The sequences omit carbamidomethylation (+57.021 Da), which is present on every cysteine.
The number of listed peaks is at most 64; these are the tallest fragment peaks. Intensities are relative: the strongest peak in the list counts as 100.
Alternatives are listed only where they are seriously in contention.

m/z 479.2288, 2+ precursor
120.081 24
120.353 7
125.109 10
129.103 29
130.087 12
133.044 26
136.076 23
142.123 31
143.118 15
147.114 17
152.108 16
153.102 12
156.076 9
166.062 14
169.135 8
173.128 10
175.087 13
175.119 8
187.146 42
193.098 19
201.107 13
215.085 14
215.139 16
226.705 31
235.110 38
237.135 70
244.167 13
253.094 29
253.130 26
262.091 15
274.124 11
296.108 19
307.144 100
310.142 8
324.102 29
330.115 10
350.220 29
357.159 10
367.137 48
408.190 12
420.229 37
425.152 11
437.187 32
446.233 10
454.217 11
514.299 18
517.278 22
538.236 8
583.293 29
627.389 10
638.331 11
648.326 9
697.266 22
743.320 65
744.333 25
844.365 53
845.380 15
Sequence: LTCYICK, 0.50 / LTCYLCK, 0.50
Observed mass: 956.443 Da
Assigned peaks for the first candidate:
120.081 24 ?
120.353 7 ?
125.109 10 ?
129.103 29 y1-H2O
130.087 12 y1-NH3
133.044 26 C(cam) immonium
136.076 23 Y immonium
142.123 31 ?
143.118 15 ?
147.114 17 y1
152.108 16 ?
153.102 12 ?
156.076 9 ?
166.062 14 ?
169.135 8 ?
173.128 10 ?
175.087 13 ?
175.119 8 ?
187.146 42 a2
193.098 19 ?
201.107 13 ?
215.085 14 ?
215.139 16 b2
226.705 31 ?
235.110 38 ?
237.135 70 ?
244.167 13 ?
253.094 29 ?
253.130 26 ?
262.091 15 ?
274.124 11 ?
296.108 19 ?
307.144 100 y2
310.142 8 ?
324.102 29 ?
330.115 10 ?
350.220 29 ?
357.159 10 b3-H2O
367.137 48 ?
408.190 12 ?
420.229 37 y3
425.152 11 int. TCY
437.187 32 int. CYI
446.233 10 ?
454.217 11 ?
514.299 18 ?
517.278 22 ?
538.236 8 b4
583.293 29 y4
627.389 10 ?
638.331 11 ?
648.326 9 ?
697.266 22 ?
743.320 65 y5
744.333 25 ?
844.365 53 y6
845.380 15 ?

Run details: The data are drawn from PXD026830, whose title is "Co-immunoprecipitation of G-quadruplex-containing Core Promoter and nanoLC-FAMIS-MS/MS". The biological material was derived from Homo sapiens. Recorded for this sample: strain: HEK293T; material: nuclear extract; extract: pull-down with biotinylated G4-containing core promoter DNA; treatment: vehicle (DMSO). Protease: trypsin. Instrument used: Orbitrap Exploris 480. Fragmentation used: HCD.